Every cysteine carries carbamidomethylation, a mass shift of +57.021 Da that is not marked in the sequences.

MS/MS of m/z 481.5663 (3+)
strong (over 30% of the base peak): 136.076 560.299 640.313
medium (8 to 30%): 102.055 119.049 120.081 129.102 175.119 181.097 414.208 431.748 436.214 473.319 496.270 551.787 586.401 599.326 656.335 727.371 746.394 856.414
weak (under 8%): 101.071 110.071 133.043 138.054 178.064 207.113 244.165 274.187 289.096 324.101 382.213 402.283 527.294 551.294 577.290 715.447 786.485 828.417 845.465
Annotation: imm(Q) = 101.071; imm(E) = 102.055; imm(F) = 120.081; imm(C(cam)) = 133.043; imm(Y) = 136.076; y1+ = 175.119; int(CQ) = 289.096; b2+ = 324.101; y6++ = 382.213; y7++ = 431.748; y8++ = 496.270; y9-H2O++ = 551.294; y9-NH3++ = 551.787; y9++ = 560.299; y5-NH3+ = 599.326; y10++ = 640.313; y6-NH3+ = 746.394; y7-NH3+ = 845.465
Best candidate: YCQEVFGRVER
Confidence in the match: very strong, 99%
Could also be: none found
Chemical formula: C62H95N19O19S
Share of listed intensity explained: 63%
Source protein: Nesprin-1 (SYNE1, Q8NF91)
Protein positions: 8195-8205
Organism: Homo sapiens
Residues whose order the peaks leave open: F6-E10
Probably mixed in: RQELEAELAKVR/3 at m/z 481.28, with y2+ = 274.187; y3+ = 402.283; b3+ = 414.208; y4+ = 473.319; b4+ = 527.294; y5+ = 586.401; b5+ = 656.335; y6+ = 715.447; b6+ = 727.371; y7+ = 786.485; b7+ = 856.414

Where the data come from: Taxonomy: Homo sapiens. Conditions of this sample: material: peripheral blood mononuclear cells; treatment: untreated control; extract: nuclear proteins; method: Q Exactive LC-MS/MS. Cleaved with trypsin. For these spectra the fragmentation method was HCD.